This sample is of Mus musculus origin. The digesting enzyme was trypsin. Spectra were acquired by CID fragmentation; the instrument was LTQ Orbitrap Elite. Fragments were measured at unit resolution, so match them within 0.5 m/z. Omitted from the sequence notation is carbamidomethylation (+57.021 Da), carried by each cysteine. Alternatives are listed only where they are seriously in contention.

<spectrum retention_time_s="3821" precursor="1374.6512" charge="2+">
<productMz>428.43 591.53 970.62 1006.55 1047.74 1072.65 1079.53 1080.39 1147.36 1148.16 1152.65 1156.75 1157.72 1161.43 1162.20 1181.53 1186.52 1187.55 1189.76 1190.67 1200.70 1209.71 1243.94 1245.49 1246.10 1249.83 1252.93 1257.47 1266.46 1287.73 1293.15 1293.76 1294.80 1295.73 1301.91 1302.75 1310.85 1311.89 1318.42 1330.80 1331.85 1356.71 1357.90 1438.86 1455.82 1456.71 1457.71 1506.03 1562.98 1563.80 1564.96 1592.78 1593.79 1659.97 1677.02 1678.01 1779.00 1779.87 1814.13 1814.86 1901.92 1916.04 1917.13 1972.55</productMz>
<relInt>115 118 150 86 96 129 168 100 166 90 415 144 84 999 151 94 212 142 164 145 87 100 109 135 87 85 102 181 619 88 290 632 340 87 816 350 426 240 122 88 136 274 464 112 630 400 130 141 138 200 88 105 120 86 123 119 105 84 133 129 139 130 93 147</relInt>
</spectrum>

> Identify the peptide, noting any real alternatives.
[Acetyl]-AKEWGYASHNGPDHWHELYPIAK
Match confidence: 98%

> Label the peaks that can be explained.
1161.43 is b(19) 2+, 1301.91 is b(22) 2+, 1293.76 is y(10), 1455.82 is b(13), 1266.46 is b(21) 2+, 1456.71 is b(13) M+1, 1294.80 is y(10) M+1, 1186.52 is b(10), 1079.53 is b(18) 2+, 1189.76 is y(20) 2+, 970.62 is y(8), 1156.75 is y(9), 1187.55 is b(10) M+1, 1506.03 is y(12), 1562.98 is y(13), 1814.13 is y(15), 1916.04 is b(16), 1072.65 is b(9), 1677.02 is y(14), 1318.42 is y(22) 2+, 1593.79 is b(14) M+1, 1678.01 is y(14) M+1, 591.53 is y(5), 428.43 is y(4), 1592.78 is b(14), 1779.00 is b(15), 1209.71 is b(20) 2+, 1917.13 is b(16) M+1, 1157.72 is y(9) M+1, 1779.87 is b(15) M+1

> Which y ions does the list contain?
y4, y5, y8, y9, y10, y12, y13, y14, y15, y20 and y22.

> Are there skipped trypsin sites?
Missed cleavages: 1; C-terminal to K2.